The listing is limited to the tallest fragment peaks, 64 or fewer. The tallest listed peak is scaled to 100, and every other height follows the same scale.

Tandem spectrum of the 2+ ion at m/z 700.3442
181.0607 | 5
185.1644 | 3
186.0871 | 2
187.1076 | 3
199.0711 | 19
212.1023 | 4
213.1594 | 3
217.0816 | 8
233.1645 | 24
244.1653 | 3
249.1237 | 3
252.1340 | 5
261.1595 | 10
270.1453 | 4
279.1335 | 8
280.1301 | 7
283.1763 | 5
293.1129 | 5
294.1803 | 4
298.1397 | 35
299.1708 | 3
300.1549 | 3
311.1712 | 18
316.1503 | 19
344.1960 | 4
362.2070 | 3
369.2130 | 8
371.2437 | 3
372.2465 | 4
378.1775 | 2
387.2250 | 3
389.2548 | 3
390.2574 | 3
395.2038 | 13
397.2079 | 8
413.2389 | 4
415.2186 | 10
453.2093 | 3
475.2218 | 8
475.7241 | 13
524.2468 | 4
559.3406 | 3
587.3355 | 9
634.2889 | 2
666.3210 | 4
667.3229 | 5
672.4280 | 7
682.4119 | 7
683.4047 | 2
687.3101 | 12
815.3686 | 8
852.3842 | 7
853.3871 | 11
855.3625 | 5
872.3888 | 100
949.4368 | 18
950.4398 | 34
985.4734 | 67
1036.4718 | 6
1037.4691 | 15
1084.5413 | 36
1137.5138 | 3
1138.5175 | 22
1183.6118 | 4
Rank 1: ESVVIGQYEGYR
Conf.: 99%
Also possible: none in contention
Molecular formula: C62H94N16O21
Calculated mass: 1398.6779 Da
Precursor error: -2.9 ppm
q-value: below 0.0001
From protein: Glucose-6-phosphate 1-dehydrogenase (zwf, Q8KBB6)
Organism: Chlorobaculum tepidum
Order taken from the database: E1-S2, G10-R12
Labelled peaks:
y3 395.20
y4 524.25
y5 687.31
y6 815.37
y7 872.39
y8 985.47
y9 1084.54
y10 1183.61
b2 217.08
b3 316.15
b4 415.22
y3-17 378.18
y7-17 855.36
b2-18 199.07
b3-18 298.14
b4-18 397.21
a4 387.23
internal VI-28 185.16
internal GQ 186.09
internal SV 187.11
internal VI 213.16
internal YE 293.11
internal IGQ 299.17

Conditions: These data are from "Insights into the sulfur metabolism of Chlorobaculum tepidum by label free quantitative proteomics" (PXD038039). Origin (species): Chlorobaculum tepidum TLS. Recorded for this sample: material: whole cell lysate; time: 40 hours post incubation. The protease used was trypsin. Spectra were acquired by HCD fragmentation.